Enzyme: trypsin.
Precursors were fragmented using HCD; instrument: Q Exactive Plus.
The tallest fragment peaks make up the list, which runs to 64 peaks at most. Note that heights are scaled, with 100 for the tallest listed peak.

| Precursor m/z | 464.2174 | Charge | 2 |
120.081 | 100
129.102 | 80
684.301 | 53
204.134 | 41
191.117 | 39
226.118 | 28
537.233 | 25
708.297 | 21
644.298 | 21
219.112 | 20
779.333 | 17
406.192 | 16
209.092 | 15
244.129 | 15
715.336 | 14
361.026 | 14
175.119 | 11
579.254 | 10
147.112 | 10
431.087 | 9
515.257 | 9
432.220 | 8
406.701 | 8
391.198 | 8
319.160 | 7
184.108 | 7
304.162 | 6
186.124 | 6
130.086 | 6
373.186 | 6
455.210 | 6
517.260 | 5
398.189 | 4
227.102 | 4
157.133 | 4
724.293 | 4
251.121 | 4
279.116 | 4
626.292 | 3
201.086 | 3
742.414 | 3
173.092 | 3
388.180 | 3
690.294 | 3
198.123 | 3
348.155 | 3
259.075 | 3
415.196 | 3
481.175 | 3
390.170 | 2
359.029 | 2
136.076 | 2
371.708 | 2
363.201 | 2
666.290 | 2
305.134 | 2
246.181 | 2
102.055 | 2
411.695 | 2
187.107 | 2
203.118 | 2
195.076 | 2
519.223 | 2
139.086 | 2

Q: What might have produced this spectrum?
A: DKFMSDGK
P(correct): 99%

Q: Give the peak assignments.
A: 120.081 imm(F) | 129.102 y1-H2O | 130.086 y1-NH3 | 147.112 y1 | 186.124 y2-H2O | 187.107 y2-NH3 | 204.134 y2 | 226.118 b2-H2O | 227.102 b2-NH3 | 244.129 b2 | 251.121 internal-FM-CO | 279.116 internal-FM | 305.134 b5++ | 319.160 y3 | 363.201 a3 | 373.186 b3-H2O | 388.180 y4-H2O | 391.198 b3 | 398.189 y7-NH3++ | 406.192 y4 | 406.701 y7++ | 455.210 parent-H2O++ | 481.175 internal-FMSD | 519.223 y5-H2O | 537.233 y5 | 666.290 y6-H2O | 684.301 y6 | 724.293 b6
Probably co-isolated: FAEM(+15.99)QER (2+, m/z 463.71): 175.119 y1 | 219.112 b2 | 304.162 y2 | 348.155 b3 | 432.220 y3 | 579.254 y4 | 708.297 y5 | 779.333 y6